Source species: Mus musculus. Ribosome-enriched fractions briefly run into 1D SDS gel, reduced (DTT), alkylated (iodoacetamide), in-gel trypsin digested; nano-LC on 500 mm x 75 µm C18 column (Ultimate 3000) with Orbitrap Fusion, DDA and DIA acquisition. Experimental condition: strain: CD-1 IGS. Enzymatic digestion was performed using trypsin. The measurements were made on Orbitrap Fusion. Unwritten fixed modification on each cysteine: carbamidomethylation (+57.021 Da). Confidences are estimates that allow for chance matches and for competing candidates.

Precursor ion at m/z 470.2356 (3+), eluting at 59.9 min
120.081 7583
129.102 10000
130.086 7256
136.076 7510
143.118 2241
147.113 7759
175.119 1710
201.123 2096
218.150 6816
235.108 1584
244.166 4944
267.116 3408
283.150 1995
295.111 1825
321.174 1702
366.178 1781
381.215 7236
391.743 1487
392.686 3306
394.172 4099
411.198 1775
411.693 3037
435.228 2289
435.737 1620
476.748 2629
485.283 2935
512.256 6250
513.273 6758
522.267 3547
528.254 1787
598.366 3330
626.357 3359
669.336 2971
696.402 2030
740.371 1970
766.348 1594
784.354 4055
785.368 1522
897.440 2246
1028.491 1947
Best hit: (fo)-LDHKFDLMYAK
Probability: 0.90
Alternatives: -
PTMs: formylation on the N-terminus; Molecular formula: C65H97N15O18S; Calculated monoisotopic mass: 1407.6857 Da; Precursor error: -0.5 ppm; Share of listed intensity explained: 68%; Bond coverage: 8 of 10
Peak identities: 147.113 [y1 +K], 218.150 [y2 +A], 381.215 [y3 +Y], 512.256 [y4 +M], 740.371 [y6 +DL], 394.172 [b3 +(fo)-LDH], 522.267 [b4 +K], 669.336 [b5 +F], 784.354 [b6 +D], 392.686 [b6^2], 897.440 [b7 +L], 1028.491 [b8 +M], 129.102 [y1-H2O], 130.086 [y1-NH3], 201.123 [y2-NH3], 766.348 [b6-H2O], 366.178 [a3], 235.108 [YA internal], 267.116 [MY-CO internal], 295.111 [MY internal], 528.254 [DHKF internal], 120.081 [imm. F], 136.076 [imm. Y]